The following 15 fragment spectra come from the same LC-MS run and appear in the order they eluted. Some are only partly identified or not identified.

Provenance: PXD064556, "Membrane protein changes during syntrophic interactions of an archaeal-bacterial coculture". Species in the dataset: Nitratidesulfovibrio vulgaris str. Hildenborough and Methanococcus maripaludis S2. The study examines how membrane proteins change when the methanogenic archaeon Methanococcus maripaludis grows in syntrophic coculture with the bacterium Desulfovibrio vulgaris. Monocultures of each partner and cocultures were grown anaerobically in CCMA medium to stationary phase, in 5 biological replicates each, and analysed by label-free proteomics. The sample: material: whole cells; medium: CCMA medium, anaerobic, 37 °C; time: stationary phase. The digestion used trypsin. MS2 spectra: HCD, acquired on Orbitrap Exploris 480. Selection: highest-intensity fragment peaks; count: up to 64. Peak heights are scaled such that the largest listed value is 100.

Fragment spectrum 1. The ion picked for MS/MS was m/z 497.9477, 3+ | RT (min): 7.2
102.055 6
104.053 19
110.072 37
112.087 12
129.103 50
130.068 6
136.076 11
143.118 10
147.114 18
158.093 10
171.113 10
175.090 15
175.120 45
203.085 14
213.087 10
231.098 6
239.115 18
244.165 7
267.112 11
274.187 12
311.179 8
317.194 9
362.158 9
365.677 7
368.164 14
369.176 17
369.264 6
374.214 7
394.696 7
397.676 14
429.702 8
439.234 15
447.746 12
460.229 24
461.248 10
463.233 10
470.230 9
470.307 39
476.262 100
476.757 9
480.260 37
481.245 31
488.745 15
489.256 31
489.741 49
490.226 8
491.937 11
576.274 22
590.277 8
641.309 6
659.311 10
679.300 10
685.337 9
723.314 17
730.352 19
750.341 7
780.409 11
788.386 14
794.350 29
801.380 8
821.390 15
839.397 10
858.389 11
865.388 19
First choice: unknown

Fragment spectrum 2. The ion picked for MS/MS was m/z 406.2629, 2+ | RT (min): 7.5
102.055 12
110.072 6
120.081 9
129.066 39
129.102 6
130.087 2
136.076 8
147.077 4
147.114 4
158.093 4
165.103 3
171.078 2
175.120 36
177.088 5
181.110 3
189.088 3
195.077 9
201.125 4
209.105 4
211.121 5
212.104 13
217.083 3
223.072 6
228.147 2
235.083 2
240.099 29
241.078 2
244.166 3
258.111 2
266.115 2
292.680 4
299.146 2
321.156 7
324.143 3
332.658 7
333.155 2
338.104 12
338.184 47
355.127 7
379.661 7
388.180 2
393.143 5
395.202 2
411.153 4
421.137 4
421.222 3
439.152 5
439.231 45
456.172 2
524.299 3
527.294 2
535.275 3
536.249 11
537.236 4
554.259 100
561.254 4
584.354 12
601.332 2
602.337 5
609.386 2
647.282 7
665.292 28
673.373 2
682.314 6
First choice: unassigned

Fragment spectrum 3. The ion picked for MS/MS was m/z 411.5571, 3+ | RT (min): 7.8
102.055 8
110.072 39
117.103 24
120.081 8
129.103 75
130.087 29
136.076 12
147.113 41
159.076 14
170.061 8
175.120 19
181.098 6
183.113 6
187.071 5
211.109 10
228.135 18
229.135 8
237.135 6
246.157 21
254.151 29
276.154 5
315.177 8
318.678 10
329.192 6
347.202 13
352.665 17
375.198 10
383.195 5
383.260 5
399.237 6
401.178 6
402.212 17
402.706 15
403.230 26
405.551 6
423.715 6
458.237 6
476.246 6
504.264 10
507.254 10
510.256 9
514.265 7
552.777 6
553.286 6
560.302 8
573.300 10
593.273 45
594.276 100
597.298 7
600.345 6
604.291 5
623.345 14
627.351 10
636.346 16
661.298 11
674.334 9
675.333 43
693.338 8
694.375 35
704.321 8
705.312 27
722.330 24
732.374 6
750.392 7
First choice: none found

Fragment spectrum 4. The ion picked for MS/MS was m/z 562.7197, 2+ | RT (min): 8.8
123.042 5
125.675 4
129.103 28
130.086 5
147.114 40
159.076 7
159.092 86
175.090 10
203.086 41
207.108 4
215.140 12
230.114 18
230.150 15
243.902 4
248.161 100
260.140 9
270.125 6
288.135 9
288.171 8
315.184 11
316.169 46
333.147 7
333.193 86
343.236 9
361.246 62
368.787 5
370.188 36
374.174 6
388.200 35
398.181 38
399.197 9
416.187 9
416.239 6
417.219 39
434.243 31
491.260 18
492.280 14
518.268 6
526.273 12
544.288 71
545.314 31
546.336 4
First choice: no reliable match

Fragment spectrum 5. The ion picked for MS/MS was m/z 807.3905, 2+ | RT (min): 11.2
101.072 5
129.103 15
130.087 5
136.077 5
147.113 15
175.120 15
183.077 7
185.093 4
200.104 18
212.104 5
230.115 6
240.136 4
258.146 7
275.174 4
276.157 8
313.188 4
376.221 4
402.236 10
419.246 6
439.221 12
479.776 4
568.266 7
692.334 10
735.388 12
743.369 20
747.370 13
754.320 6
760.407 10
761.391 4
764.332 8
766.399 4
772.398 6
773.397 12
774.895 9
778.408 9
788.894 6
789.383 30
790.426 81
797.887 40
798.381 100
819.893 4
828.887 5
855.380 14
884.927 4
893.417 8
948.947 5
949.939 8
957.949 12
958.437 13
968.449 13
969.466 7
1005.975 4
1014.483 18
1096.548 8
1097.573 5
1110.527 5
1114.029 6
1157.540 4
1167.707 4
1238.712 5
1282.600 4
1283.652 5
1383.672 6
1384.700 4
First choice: unassigned

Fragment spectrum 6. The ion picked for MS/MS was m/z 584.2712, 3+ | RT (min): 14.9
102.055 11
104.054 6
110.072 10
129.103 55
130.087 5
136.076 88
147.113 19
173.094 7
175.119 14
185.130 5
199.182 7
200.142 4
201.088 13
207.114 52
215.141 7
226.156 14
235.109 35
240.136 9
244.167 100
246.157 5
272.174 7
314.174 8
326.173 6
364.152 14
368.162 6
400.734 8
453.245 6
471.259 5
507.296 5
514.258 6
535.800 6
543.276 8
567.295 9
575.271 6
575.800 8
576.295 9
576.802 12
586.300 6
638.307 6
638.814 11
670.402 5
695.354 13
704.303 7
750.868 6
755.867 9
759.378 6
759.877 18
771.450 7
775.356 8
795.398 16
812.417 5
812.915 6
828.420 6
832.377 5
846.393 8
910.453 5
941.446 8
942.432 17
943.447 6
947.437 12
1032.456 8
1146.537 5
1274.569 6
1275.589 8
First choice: no reliable match

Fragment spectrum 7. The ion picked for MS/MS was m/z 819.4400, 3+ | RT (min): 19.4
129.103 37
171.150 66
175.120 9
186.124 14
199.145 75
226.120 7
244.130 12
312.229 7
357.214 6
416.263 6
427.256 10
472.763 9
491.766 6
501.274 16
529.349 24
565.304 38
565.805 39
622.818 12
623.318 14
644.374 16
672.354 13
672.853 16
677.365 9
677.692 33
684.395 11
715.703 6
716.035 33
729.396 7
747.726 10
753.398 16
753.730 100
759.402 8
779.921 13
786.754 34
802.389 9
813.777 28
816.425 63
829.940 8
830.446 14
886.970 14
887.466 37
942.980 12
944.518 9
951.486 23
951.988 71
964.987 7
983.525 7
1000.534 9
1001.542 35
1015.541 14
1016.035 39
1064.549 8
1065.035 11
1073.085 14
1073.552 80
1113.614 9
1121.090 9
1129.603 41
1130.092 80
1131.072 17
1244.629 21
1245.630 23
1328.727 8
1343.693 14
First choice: VVIDKENTTIVDGAGKGDDIK(ac)AR, probability 99%
Modified residues: acetylation on K21
Chemical formula: C104H178N30O38
Backbone bonds with an ion: 18 of 22
Stretches of unproven order: G13-A14, K21-A22
Fragment matches: 175.120: y1, 416.263: y3, 529.349: y4, 644.374: y5, 759.402: y6, 816.425: y7, 944.518: y8, 472.763: y8++, 1001.542: y9, 501.274: y9++, 1129.603: y11, 565.304: y11++, 1244.629: y12, 622.818: y12++, 1343.693: y13, 672.354: y13++, 829.940: y16++, 886.970: y17++, 951.486: y18++, 1015.541: y19++, 715.703: y20+++, 753.398: y21+++, 199.145: b2, 312.229: b3, 427.256: b4, 684.395: b6, 1000.534: b9, 1113.614: b10, 983.525: y9-H2O, 942.980: y18-NH3++, 491.766: b9-H2O++, 171.150: a2, 186.124: int GK, 244.130: int DK, 357.214: int IDK, 565.805: y11++ iso1, 623.318: y12++ iso1, 672.853: y13++ iso1, 830.446: y16++ iso1, 1245.630: y12 iso1

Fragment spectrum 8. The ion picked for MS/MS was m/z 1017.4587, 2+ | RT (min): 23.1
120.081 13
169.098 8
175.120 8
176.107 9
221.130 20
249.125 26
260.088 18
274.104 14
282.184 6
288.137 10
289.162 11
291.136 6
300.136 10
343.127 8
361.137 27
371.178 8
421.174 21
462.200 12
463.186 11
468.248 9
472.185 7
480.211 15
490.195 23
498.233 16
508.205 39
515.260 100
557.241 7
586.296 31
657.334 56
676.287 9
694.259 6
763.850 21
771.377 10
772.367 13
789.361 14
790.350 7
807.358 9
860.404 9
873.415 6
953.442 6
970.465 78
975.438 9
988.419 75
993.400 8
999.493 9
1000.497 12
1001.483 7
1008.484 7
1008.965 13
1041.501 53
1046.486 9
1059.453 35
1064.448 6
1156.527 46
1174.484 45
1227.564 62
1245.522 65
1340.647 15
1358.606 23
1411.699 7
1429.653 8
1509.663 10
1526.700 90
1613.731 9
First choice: none found

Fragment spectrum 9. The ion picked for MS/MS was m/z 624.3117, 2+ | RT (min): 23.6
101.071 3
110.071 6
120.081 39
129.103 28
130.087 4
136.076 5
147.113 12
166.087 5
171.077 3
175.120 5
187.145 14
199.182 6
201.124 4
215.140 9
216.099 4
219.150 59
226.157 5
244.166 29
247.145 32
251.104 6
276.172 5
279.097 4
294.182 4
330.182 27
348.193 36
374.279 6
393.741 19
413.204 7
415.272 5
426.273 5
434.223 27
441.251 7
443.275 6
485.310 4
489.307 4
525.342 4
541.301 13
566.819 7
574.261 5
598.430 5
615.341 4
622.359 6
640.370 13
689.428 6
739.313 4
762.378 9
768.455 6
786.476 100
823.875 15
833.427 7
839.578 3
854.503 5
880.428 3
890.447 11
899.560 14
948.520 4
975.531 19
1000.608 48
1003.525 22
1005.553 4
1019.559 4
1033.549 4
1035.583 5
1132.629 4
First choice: unknown
Seems to contain ions of: FVTLPTVDKVK, 2+, precursor 623.88. Ions: 147.113: y1, 247.145: b2, 348.193: b3, 374.279: y3, 786.476: y7, 899.560: y8, 1000.608: y9

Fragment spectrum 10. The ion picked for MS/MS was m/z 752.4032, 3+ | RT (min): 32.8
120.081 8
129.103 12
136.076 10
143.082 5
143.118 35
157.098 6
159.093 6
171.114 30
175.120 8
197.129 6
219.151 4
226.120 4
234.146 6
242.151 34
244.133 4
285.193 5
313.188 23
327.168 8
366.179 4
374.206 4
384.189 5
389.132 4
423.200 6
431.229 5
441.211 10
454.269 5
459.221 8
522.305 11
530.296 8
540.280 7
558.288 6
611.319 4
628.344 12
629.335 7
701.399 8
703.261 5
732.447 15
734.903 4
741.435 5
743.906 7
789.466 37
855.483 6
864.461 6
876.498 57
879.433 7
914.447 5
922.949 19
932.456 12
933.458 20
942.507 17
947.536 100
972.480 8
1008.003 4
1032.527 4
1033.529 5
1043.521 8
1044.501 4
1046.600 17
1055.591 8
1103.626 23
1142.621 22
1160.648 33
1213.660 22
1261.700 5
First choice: unidentified
Seems to contain ions of: VGSTGGVASGPISFLR, 2+, precursor 752.91. Ions: 157.098: b2, 175.120: y1, 459.221: b6, 522.305: y4, 558.288: b7, 789.466: y7, 876.498: y8, 947.536: y9, 1046.600: y10, 1103.626: y11, 1160.648: y12

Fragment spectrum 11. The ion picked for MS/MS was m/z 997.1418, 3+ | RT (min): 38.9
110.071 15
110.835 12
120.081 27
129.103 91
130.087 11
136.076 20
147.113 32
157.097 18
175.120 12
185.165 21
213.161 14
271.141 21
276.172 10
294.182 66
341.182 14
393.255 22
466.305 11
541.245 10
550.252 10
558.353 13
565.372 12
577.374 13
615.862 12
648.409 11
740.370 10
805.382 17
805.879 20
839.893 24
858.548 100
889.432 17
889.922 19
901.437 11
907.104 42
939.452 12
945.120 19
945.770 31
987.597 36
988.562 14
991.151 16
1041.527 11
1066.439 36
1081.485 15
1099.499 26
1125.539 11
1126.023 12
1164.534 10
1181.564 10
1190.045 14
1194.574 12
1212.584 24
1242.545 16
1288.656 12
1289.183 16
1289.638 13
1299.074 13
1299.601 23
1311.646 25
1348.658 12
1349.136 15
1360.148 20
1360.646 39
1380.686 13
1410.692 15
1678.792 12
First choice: not identified

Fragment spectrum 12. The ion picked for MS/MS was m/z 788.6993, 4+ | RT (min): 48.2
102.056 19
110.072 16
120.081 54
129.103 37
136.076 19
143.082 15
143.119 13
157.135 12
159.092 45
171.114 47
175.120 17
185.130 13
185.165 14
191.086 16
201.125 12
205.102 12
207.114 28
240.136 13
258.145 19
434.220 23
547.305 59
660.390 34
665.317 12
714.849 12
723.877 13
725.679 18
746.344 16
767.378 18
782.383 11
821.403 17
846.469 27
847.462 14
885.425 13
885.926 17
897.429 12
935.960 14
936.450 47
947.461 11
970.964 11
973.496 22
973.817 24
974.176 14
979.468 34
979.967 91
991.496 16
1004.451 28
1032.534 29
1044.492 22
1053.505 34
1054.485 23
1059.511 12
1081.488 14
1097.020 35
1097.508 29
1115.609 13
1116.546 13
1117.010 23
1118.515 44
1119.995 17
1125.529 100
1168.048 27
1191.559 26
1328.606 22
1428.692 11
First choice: unassigned
Seems to contain ions of: SMTAEETHLNHRLEEDNVEVIETDLGEWIIQMR, 5+, precursor 788.39. Ions: 175.120: y1, 434.220: y3, 547.305: y4, 660.390: y5, 846.469: y6, 1032.534: y8

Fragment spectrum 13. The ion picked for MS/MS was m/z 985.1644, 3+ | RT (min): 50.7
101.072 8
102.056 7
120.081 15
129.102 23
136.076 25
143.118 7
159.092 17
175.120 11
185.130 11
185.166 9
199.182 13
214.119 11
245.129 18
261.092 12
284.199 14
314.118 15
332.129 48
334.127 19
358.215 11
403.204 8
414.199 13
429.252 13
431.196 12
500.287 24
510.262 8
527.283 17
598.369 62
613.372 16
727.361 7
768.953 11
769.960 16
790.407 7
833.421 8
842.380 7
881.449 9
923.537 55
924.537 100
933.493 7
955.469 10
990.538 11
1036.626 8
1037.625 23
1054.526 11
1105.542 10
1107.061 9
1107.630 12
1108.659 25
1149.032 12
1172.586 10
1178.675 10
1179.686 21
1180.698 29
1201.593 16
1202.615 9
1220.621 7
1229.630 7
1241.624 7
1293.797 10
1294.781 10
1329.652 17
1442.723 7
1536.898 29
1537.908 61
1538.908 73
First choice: no reliable match

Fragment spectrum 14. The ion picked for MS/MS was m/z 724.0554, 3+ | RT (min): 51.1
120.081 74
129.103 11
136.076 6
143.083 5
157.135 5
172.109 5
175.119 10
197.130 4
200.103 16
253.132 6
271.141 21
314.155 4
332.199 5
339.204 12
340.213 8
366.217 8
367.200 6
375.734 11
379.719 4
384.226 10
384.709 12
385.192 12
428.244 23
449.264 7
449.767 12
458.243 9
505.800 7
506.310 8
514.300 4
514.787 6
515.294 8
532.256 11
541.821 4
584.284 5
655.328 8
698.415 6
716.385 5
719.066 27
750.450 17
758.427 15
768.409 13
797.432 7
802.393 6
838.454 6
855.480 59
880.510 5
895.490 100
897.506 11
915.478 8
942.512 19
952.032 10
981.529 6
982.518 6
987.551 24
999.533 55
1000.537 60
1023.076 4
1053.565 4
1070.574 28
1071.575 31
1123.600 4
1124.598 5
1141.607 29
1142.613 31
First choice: no confident match

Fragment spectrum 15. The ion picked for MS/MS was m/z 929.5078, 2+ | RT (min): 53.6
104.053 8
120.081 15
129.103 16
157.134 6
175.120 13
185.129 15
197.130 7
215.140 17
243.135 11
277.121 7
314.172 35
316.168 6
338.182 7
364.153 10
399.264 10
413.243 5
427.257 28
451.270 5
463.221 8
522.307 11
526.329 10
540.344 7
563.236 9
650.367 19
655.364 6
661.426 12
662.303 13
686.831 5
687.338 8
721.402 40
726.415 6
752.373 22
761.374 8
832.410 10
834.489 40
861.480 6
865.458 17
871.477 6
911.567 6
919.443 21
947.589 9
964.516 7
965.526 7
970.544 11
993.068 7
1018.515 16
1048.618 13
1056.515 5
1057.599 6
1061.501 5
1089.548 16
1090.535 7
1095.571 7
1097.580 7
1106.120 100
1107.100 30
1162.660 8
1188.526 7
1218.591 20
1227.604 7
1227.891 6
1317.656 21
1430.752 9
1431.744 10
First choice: none found
Seems to contain ions of: LAEIIVEAVSAVVDDEGK, 2+, precursor 929.00. Ions: 185.129: b2, 314.172: b3, 427.257: b4, 662.303: y6, 832.410: y8, 919.443: y9, 1089.548: y11, 1218.591: y12, 1317.656: y13